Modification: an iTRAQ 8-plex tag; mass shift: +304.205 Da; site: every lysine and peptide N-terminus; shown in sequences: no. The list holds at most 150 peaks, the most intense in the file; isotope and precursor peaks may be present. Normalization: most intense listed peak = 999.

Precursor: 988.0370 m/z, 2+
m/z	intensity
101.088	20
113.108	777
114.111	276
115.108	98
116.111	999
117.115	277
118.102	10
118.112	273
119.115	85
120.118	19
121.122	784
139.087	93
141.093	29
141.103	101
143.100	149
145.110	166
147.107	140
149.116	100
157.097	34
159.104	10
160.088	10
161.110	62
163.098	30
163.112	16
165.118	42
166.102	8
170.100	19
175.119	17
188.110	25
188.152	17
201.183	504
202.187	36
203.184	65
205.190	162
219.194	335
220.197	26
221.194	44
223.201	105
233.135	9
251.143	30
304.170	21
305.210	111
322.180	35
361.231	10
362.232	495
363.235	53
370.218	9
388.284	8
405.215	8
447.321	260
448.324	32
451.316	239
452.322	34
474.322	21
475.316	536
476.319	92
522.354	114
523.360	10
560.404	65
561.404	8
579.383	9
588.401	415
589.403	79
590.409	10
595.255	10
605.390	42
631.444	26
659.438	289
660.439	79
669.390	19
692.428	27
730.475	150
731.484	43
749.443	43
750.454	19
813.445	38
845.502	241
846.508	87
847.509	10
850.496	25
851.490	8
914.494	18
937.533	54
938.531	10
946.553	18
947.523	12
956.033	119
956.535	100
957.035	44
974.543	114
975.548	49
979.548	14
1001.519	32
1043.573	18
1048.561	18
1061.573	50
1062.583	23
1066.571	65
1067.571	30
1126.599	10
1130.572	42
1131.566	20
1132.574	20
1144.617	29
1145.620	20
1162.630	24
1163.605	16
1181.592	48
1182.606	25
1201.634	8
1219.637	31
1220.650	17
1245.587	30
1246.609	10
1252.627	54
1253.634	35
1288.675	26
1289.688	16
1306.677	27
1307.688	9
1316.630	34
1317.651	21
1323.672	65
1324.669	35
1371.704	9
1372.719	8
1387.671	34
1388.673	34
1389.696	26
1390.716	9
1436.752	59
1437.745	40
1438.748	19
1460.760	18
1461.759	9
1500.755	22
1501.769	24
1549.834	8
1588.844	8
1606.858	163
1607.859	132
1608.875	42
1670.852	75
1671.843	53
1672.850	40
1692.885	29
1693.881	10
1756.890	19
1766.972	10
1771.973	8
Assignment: GILAADESTGSM(+15.99)AK
Certainty: near certain, 99%
Chemical formula: C69[13C]14H143N21[15N]2O29S
Matched intensity: 72%
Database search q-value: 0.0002
Species: Acanthochromis polyacanthus
Residues whose order the peaks leave open: none
Fragment assignments: y1 (451.32); y2 (522.35); y3 (669.39); y5 (813.45); y6 (914.49); y7 (1001.52); y8 (1130.57); y9 (1245.59); y10 (1316.63); y11 (1387.67); y12 (1500.76); b1 (362.23); b2 (475.32); b3 (588.40); b4 (659.44); b5 (730.48); b6 (845.50); b7 (974.54); b8 (1061.57); b9 (1162.63); b10 (1219.64); b11 (1306.68); y3-CH4SO (605.39); y4-CH4SO (692.43); y5-CH4SO (749.44); y6-CH4SO (850.50); y8-CH4SO (1066.57); y9-CH4SO (1181.59); y10-CH4SO (1252.63); y11-CH4SO (1323.67); y12-CH4SO (1436.75); y13-CH4SO (1549.83); b8-H2O (1043.57); b9-H2O (1144.62); b10-H2O (1201.63); b11-H2O (1288.68); a2 (447.32); a3 (560.40); a4 (631.44); a7 (946.55); prec-CH4SO 2+ (956.03); whole tag (305.21); tag reporter (113.11); tag reporter (114.11); tag reporter (115.11); tag reporter (116.11); tag reporter (117.12); tag reporter (118.10); tag reporter (118.11); tag reporter (119.12); tag reporter (120.12); tag reporter (121.12); b1 isotope (363.24); a2 isotope (448.32); y1 isotope (452.32); b2 isotope (476.32); y2 isotope (523.36); a3 isotope (561.40); b3 isotope (589.40); b3 2nd isotope (590.41); b4 isotope (660.44); b5 isotope (731.48); y5-CH4SO isotope (750.45); b6 isotope (846.51); b6 2nd isotope (847.51); prec-CH4SO 2+ isotope (956.54); prec-CH4SO 2+ 2nd isotope (957.04); b7 isotope (975.55); b8 isotope (1062.58); y8-CH4SO isotope (1067.57); y8 isotope (1131.57); y8 2nd isotope (1132.57); b9-H2O isotope (1145.62); b10 isotope (1220.65); y10-CH4SO isotope (1253.63); b11-H2O isotope (1289.69); b11 isotope (1307.69); y11-CH4SO isotope (1324.67); y11 isotope (1388.67); y12-CH4SO isotope (1437.75); y12-CH4SO 2nd isotope (1438.75); y12 isotope (1501.77)

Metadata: Species: Acanthochromis polyacanthus. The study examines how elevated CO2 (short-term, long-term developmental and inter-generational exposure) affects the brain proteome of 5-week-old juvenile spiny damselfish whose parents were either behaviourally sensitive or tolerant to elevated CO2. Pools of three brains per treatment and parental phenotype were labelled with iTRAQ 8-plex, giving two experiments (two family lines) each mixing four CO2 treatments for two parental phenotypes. Sample conditions: material: whole brain; time: juvenile, 5 weeks old; extract: protein, tryptic peptides, SCX fractionated; mixed channels: control and elevated CO2 (short-term, long-term, inter-generational) for sensitive and tolerant parental phenotypes. The digest was prepared with trypsin. Which instrument? Q Exactive HF.